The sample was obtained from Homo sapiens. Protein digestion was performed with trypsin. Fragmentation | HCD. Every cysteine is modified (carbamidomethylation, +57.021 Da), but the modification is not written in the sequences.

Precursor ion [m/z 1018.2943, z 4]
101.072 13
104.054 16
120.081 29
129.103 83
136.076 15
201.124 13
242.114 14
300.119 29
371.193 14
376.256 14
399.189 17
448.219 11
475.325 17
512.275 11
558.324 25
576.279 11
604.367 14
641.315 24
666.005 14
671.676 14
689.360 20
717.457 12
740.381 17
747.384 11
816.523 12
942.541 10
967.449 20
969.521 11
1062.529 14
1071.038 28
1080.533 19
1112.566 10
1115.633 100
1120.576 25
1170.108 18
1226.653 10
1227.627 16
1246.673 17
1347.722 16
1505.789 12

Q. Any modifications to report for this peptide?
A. None.

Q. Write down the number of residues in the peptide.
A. It contains 36 residues.

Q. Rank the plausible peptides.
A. GFKDQIYDIFQKLNSNTQVVLLSATMPSDVLEVTKK, 99%

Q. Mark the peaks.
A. 376.256: y3 | 475.325: y4 | 604.367: y5 | 717.457: y6 | 816.523: y7 | 1115.633: y10 | 558.324: y10++ | 1246.673: y11 | 1347.722: y12 | 1505.789: y14 | 448.219: b4 | 576.279: b5 | 689.360: b6 | 967.449: b8 | 1080.533: b9 | 671.676: b17+++ | 1071.038: b18++ | 1120.576: b19++ | 747.384: b19+++ | 1170.108: b20++ | 1226.653: b21++ | 129.103: y1-H2O | 1062.529: b9-H2O | 201.124: int. LS | 300.119: int. PSD | 399.189: int. PSDV | 512.275: int. PSDVL | 641.315: int. PSDVLE | 101.072: imm Q | 104.054: imm M | 120.081: imm F | 136.076: imm Y

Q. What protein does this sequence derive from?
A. Eukaryotic initiation factor 4A-I (EIF4A1, P60842), residues 191 to 226.

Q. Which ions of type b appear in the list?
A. b4, b5, b6, b8, b9, b17, b18, b19, b20 and b21.